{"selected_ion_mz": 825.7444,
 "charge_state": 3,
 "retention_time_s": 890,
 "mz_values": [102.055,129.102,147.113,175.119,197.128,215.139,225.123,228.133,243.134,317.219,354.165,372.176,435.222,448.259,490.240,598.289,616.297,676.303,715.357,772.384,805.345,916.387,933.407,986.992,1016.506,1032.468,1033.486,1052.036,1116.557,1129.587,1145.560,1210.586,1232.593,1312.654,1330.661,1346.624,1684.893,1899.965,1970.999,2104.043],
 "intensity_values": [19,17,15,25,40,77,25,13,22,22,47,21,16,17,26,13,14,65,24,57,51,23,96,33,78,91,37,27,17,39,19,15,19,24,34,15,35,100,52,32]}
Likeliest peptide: KGTDVDVGPFLNSLVQEGEWER (prob. 99%)
Mods: none; Chemical formula: C109H167N29O37; Monoisotopic mass: 2474.2078 Da; Precursor error: +1.5 ppm; Intensity explained: 54%; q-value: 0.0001; Precursor neutral mass: 2474.211 Da; Order not shown by the fragments: K1-D6, G18-E19, W20-E21
Peak annotations:
933.41  y7
1032.47  y8
1016.51  b10
676.30  y5
772.38  b8
805.35  y6
1129.59  b11
1330.66  b13
490.24  y3
175.12  y1
1312.65  b13-H2O
715.36  b7
916.39  y7-NH3
1232.59  y10
102.06  imm(E)
1145.56  y9
435.22  b9 2+
1346.62  y11
616.30  b6
228.13  internal LN
598.29  b6-H2O

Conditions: Experimental condition: material: cells. The proteins were cleaved with trypsin. The data come from Orbitrap Fusion Lumos.